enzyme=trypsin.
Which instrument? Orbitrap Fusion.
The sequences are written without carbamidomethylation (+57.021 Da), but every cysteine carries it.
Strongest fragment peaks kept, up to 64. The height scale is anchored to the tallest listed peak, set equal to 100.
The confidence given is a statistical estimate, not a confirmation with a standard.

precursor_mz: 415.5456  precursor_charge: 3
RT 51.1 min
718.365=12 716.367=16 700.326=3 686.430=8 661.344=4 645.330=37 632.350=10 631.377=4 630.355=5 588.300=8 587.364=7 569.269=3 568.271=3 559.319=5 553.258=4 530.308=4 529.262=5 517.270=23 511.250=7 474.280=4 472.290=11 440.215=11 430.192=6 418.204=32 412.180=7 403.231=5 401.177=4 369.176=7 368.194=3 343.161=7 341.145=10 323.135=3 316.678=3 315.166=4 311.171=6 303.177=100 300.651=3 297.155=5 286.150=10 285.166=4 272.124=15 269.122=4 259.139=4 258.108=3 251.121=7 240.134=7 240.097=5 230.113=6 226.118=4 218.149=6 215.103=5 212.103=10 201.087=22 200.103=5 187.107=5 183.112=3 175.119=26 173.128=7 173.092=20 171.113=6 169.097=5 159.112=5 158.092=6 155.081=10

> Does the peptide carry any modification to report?
No.

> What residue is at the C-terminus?
It is arginine (R).

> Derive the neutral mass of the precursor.
1243.615 Da. Working: subtract the proton mass 1.00728 from the m/z, then multiply by 3.

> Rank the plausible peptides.
  AEAASVAGAVDQR (very high, 99%)

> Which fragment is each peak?
303.177	y2
645.330	y6
418.204	y3
175.119	y1
517.270	y4
201.087	b2
173.092	a2
716.367	y7
272.124	b3
286.150	y2-17
212.103	int AAS-18
343.161	b4
511.250	b6-18
412.180	b5-18
430.192	b5
171.113	int VA
158.092	y1-17
230.113	int AAS
187.107	int SV
169.097	int SV-18
215.103	int VD
200.103	int AGA
529.262	b6
159.112	int SV-28
401.177	y3-17
285.166	y2-18
259.139	y4^2
315.166	a4

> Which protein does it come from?
ATP synthase subunit b (atpF, Q5LNH1, Ruegeria pomeroyi), residues 166 to 178.

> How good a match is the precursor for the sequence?
The calculated m/z is 415.5458, so the error is -0.6 ppm.

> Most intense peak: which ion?
That's y2 at m/z 303.177, in other words the last 2 residues (QR), charge 1+.

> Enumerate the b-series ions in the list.
b2, b3, b4, b5 and b6.